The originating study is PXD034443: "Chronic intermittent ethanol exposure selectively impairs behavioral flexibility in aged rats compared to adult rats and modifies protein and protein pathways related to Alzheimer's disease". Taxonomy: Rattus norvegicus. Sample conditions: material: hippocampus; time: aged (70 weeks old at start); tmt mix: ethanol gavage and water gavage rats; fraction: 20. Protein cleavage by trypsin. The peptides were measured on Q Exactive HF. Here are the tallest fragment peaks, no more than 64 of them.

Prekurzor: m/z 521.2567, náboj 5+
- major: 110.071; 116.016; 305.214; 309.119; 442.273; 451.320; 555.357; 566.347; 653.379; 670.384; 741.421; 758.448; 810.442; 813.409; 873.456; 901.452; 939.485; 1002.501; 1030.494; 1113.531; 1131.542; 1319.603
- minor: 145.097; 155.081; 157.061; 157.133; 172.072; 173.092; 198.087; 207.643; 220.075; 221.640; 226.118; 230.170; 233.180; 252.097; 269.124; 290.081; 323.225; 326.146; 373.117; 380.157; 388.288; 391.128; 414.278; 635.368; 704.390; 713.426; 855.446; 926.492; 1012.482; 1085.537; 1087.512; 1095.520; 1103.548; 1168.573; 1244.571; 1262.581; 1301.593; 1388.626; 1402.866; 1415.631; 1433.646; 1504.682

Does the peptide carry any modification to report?
Yes. Mods: a TMTpro tag on the N-terminus, carbamidomethylation on C5, carbamidomethylation on C15 and a TMTpro tag on K18.

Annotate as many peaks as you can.
451.320 → y1 +K[+304.2071]
566.347 → y2 +D
653.379 → y3 +S
813.409 → y4 +C[+57.0215]
926.492 → y5 +I
442.273 → b1 +[+304.2071]-H
221.640 → b1++
555.357 → b2 +L
670.384 → b3 +D
741.421 → b4 +A
901.452 → b5 +C[+57.0215]
1030.494 → b6 +E
1131.542 → b7 +T
1262.581 → b8 +M
1319.603 → b9 +G
1433.646 → b10 +N
1504.682 → b11 +A
635.368 → y3-H2O
1012.482 → b6-H2O
1113.531 → b7-H2O
1244.571 → b8-H2O
1301.593 → b9-H2O
1415.631 → b10-H2O
414.278 → a1
713.426 → a4
873.456 → a5
1002.501 → a6
1103.548 → a7
145.097 → internal AT-CO
155.081 → internal AT-H2O
172.072 → internal GN
173.092 → internal AT
290.081 → internal C[+57.0215]E
373.117 → internal C[+57.0215]ET-H2O
391.128 → internal C[+57.0215]ET
110.071 → Imm-H
305.214 → whole tag

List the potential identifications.
[+304.2071]-HLDAC[+57.0215]ETMGNATAIC[+57.0215]SDK[+304.2071] [very strong]

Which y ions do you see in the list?
y1, y2, y3, y4 and y5.

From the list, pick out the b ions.
b1, b2, b3, b4, b5, b6, b7, b8, b9, b10 and b11.